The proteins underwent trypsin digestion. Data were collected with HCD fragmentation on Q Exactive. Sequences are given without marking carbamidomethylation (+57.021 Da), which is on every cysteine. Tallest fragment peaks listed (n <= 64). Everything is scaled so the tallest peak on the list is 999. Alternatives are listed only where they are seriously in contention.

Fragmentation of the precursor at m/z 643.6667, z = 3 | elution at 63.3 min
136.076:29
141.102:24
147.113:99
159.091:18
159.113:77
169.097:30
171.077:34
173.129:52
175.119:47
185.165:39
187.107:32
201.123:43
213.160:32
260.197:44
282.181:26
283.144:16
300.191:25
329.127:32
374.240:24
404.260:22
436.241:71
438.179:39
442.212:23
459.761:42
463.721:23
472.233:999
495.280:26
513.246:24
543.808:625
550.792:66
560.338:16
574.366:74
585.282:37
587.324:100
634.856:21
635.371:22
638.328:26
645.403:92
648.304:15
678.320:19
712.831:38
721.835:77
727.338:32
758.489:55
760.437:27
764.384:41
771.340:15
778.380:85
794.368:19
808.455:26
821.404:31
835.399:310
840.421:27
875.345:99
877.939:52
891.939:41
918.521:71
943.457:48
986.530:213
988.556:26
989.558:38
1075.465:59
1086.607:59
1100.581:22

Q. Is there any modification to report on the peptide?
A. Negative.

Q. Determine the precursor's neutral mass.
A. In daltons, 1927.978, from (m/z − 1.00728) × 3.

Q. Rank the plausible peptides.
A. SVRAEREDPEWSLNIK
Estimated probability: 99%

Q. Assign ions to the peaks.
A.
* 147.113 = y1
* 260.197 = y2
* 374.240 = y3
* 760.437 = y6
* 986.530 = y8
* 187.107 = b2
* 943.457 = b8
* 472.233 = b8^2
* 585.282 = b10^2
* 678.320 = b11^2
* 721.835 = b12^2
* 778.380 = b13^2
* 835.399 = b14^2
* 891.939 = b15^2
* 436.241 = y7-H2O^2
* 169.097 = b2-H2O
* 463.721 = b8-NH3^2
* 712.831 = b12-H2O^2
* 159.113 = a2
* 173.129 = internal-SL-CO
* 201.123 = internal-SL
* 727.338 = internal-PEWSLN
* 159.091 = imm(W)

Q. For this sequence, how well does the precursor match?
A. Calculated m/z 643.6657 implies an error of +1.6 ppm.